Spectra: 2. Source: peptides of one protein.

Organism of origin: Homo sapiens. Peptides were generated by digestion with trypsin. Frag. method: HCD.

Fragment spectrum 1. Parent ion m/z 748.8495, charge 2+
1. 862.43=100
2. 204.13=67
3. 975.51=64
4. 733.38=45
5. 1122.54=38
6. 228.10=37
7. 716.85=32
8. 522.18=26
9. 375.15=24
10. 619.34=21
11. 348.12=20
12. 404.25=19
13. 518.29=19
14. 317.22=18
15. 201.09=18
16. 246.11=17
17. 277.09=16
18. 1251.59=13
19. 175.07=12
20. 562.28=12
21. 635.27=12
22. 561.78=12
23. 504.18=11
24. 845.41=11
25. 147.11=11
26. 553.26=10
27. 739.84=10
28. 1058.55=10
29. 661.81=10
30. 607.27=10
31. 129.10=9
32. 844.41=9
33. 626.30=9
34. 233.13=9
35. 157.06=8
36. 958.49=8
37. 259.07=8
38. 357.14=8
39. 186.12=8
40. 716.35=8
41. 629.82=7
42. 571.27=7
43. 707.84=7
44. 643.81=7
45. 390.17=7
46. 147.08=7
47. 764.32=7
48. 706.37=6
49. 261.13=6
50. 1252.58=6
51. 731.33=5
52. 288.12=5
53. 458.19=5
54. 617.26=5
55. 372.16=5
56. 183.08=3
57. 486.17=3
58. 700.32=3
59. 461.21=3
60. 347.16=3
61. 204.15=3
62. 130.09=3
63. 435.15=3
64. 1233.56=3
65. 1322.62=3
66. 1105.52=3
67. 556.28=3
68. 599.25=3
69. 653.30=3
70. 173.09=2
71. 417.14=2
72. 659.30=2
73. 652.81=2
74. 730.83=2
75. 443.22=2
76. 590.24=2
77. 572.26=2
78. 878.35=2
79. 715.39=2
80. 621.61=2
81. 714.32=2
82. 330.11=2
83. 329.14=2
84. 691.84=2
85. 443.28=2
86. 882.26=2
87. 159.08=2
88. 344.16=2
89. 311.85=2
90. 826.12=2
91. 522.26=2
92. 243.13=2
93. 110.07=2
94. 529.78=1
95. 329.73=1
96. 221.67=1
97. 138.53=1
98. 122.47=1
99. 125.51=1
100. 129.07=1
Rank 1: SSAEM[Oxidation]IENTNSLGK
Estimated probability: 0.99
Other contenders: -
Fragment annotation:
ion	m/z
y1-H2O	129.10
y1-NH3	130.09
a2	147.08
y1	147.11
b2-H2O	157.06
int. SA	159.08
int. AE-CO	173.09
b2	175.07
int. AE-H2O	183.08
y2-H2O	186.12
int. AE	201.09
y2	204.13
b3-H2O	228.10
int. M[Oxidation]I-CO	233.13
int. IE	243.13
b3	246.11
int. EM[Oxidation]-H2O	259.07
int. M[Oxidation]I	261.13
int. EM[Oxidation]	277.09
int. SAE	288.12
y3	317.22
int. AEM[Oxidation]-H2O	330.11
a4	347.16
int. AEM[Oxidation]	348.12
b4-H2O	357.14
int. EM[Oxidation]I-H2O	372.16
b4	375.15
int. EM[Oxidation]I	390.17
y4	404.25
int. SAEM[Oxidation]	435.15
b5-CH4SO	458.19
int. AEM[Oxidation]I	461.21
b5-H2O	504.18
y5	518.29
b5	522.18
y10-CH4SO 2+	529.78
y10-NH3 2+	553.26
y10 2+	561.78
y10 2+ isotope	562.28
b6-CH4SO	571.27
a6	607.27
b6-H2O	617.26
y6	619.34
y11 2+	626.30
y12-CH4SO 2+	629.82
b6	635.27
y12-H2O 2+	652.81
y12-NH3 2+	653.30
y12 2+	661.81
y7-NH3	716.35
prec-CH4SO 2+	716.85
y7	733.38
prec-H2O 2+	739.84
b7	764.32
y8-H2O	844.41
y8-NH3	845.41
y8	862.43
y9-NH3	958.49
y9	975.51
y10-CH4SO	1058.55
y10-NH3	1105.52
y10	1122.54
y11	1251.59
y12	1322.62

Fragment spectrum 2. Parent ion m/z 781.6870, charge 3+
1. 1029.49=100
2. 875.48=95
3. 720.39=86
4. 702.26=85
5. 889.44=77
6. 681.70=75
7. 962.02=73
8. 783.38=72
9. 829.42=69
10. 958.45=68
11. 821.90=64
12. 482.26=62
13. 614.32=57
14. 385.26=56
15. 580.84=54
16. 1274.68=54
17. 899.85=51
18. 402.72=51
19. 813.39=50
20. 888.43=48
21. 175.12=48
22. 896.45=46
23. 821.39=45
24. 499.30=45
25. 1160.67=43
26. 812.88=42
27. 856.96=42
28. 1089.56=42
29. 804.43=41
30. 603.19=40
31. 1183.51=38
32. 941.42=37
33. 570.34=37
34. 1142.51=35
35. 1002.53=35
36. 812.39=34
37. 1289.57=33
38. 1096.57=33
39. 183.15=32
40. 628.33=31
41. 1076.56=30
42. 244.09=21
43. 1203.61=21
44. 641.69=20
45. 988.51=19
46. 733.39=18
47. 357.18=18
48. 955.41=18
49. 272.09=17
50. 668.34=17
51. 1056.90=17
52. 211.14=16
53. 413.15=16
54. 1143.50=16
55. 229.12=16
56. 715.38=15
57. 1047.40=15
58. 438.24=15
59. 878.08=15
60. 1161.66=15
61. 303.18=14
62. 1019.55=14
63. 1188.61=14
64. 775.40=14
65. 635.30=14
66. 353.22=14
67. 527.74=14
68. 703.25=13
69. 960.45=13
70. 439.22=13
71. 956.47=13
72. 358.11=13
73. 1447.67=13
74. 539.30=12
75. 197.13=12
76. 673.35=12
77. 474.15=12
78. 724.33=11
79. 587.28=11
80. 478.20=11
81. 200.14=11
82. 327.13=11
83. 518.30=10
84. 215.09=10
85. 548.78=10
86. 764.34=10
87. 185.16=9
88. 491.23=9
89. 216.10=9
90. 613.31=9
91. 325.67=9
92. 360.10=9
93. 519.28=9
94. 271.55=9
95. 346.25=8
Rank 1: NEDDEVPVGVEMAENTDNPLR
Estimated probability: 0.99
Other contenders: -
Fragment annotation:
ion	m/z
y1	175.12
a2	216.10
b2	244.09
int. DNP	327.13
int. VPVG	353.22
int. EDD	360.10
y3	385.26
b4	474.15
int. PVGVE	482.26
y4	499.30
b5	603.19
y5	614.32
b6	702.26
y6	715.38
y14-NH3 2+	764.34
y7-NH3	812.39
y15-NH3 2+	812.88
y15-NH3 2+ isotope	813.39
y15 2+	821.39
y7	829.42
y8-NH3	941.42
b9	955.41
y8	958.45
y9	1029.49
y10-H2O	1142.51
y10-NH3	1143.50
b11	1183.51
y11	1289.57

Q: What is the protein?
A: Zinc finger MYM-type protein 4 (ZMYM4, Q5VZL5).